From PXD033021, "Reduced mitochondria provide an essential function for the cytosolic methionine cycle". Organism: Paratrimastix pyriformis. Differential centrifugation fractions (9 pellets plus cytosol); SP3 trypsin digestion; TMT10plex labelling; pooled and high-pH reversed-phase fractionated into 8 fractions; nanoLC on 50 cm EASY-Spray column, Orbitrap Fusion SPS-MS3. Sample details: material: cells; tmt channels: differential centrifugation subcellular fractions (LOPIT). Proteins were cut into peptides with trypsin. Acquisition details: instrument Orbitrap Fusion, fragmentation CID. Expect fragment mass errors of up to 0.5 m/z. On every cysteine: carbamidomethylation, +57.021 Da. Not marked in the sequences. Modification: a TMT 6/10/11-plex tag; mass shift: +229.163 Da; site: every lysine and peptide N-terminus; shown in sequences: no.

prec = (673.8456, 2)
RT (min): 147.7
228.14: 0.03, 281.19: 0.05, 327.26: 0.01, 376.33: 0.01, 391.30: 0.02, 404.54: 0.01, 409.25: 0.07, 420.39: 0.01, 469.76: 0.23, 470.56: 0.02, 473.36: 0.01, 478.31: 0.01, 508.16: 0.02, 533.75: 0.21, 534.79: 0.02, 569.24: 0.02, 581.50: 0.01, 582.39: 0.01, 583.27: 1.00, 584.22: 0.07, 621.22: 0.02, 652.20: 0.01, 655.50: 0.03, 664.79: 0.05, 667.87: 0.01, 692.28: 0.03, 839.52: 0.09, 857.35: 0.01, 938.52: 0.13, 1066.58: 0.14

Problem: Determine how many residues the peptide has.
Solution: The peptide has 9 residues.

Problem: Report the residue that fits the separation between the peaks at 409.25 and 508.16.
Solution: The spacing comes out at 98.91. That corresponds to valine (V), residue mass 99.07.

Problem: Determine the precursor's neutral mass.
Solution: Multiplying (m/z − 1.00728) by 2 gives a neutral mass of 1345.677 Da.

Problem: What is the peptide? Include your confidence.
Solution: EDFAFVQVY
Confidence: very high

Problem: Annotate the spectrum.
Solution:
- 281.19: y2
- 409.25: y3
- 508.16: y4
- 655.50: y5
- 664.79: p-H2O^2
- 692.28: b4
- 839.52: b5
- 938.52: b6
- 1066.58: b7